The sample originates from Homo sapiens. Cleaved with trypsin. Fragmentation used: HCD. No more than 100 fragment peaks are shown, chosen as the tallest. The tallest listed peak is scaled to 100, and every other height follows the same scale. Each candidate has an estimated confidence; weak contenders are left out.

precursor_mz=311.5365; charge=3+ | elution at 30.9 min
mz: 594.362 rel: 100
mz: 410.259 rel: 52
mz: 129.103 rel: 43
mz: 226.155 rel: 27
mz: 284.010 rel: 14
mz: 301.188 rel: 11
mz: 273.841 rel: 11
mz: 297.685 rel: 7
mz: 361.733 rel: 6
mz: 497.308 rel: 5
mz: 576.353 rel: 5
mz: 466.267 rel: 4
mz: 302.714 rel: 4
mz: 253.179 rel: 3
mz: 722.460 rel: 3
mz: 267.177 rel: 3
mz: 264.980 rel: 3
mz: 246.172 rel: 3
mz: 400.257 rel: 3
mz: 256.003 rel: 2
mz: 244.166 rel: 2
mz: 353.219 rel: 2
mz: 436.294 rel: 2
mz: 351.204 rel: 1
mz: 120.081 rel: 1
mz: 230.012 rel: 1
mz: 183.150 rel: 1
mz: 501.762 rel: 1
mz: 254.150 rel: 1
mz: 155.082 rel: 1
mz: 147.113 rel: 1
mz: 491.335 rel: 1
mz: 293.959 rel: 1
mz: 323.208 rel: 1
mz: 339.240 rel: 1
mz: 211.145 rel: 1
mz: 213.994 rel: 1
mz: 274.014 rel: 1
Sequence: LPKPPVGPK (firm, 99%)
Formula: C45H77N11O10 | Calculated mass: 931.5855 Da | Mass error: +2.3 ppm | Matched intensity: 88% | Backbone bonds with an ion: 8 of 8 | Species: Homo sapiens | Residues the ladder does not order: none
Fragment annotation:
129.103 → y(1)-H2O
147.113 → y(1)
155.082 → int. GP
183.150 → a(2)
211.145 → b(2)
226.155 → y(2)-H2O
244.166 → y(2)
254.150 → int. PVG
267.177 → b(5)++
273.841 → y(8)+++
297.685 → y(6)++
301.188 → y(3)
323.208 → int. PKP
339.240 → b(3)
351.204 → int. PPVG
353.219 → y(7)-NH3++
361.733 → y(7)++
400.257 → y(4)
410.259 → y(8)++
436.294 → b(4)
497.308 → y(5)
576.353 → int. PKPPVG
594.362 → y(6)
722.460 → y(7)